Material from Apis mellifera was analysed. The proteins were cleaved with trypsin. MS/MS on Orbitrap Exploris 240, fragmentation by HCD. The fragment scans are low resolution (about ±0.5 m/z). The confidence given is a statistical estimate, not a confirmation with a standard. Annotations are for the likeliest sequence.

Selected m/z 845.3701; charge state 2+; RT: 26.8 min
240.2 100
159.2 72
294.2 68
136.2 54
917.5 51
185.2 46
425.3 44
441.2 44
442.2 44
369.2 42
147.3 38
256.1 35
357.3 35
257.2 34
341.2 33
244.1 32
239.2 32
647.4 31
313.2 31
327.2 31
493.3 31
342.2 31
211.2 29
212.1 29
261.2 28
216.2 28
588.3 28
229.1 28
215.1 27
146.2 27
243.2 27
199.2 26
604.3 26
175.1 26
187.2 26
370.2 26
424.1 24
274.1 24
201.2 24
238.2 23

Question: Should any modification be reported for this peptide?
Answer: The answer is no.

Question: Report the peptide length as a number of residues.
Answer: Number of residues: 13.

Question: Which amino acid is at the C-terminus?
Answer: It is lysine (K).

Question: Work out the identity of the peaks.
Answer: 147.3 y1; 294.2 y2; 425.3 y3; 588.3 y4; 917.5 y7; 239.2 b2-H2O; 240.2 b2-NH3; 327.2 b3-NH3; 441.2 b4-H2O; 229.1 a2; 136.2 imm(Y); 159.2 imm(W)

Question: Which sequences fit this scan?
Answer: QQSDWQSQNYMFK
Match confidence: secure
Could also be: none in contention